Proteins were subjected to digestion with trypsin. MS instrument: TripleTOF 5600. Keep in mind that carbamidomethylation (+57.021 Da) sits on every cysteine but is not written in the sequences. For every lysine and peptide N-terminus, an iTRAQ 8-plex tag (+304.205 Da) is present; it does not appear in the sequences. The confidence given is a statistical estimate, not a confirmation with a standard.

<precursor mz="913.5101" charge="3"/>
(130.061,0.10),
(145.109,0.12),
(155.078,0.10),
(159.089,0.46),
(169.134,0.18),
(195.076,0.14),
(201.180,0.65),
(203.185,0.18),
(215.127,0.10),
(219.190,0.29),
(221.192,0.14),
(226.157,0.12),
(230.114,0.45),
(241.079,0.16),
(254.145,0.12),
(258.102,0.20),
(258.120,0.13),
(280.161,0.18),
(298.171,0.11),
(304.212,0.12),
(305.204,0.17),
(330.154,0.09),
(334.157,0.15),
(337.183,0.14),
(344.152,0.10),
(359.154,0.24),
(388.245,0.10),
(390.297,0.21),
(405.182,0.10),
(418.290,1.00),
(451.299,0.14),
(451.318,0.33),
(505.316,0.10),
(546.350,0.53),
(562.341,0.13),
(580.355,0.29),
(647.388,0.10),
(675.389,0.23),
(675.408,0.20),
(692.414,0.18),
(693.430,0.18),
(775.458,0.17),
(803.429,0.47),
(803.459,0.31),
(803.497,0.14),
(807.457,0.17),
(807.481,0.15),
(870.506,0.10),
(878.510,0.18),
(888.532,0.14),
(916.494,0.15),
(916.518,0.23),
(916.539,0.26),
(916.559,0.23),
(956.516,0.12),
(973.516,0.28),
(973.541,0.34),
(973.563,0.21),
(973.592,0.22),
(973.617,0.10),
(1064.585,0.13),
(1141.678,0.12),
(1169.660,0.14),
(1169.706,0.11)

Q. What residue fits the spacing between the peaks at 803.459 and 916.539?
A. Between the peaks lies a gap of 113.080, matching leucine or isoleucine (L/I), for which the residue mass is 113.084.

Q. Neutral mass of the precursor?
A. Computed: 2737.508 Da. Method: (m/z − 1.00728) × 3.

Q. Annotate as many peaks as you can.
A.
ion	m/z
y1 +K	451.318
y1++	226.157
y2 +E	580.355
y3 +L	693.430
y4 +N	807.481
y5 +A	878.510
y6 +W	1064.585
b1 +L	418.290
b2 +Q	546.350
b3 +E	675.389
b4 +Q	803.459
b5 +L	916.539
b6 +G	973.563
b8 +PV	1169.706
y2-H2O	562.341
b6-NH3	956.516
a1	390.297
a3	647.388
a4	775.458
a5	888.532
a8	1141.678
int. GPV	254.145
int. TQE	359.154
imm. W	159.089

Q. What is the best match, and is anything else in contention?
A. LQEQLGPVTQEFWANLEK
Estimated probability: 99%

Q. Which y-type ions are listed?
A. y1, y2, y3, y4, y5 and y6.

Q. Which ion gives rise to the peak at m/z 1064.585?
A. It is y6 at m/z 1064.585: the last 6 residues (WANLEK), charge 1+.

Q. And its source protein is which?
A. Apolipoprotein A-I (Apoa1, P04639), residues 83 to 100.

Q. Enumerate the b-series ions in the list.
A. b1, b2, b3, b4, b5, b6 and b8.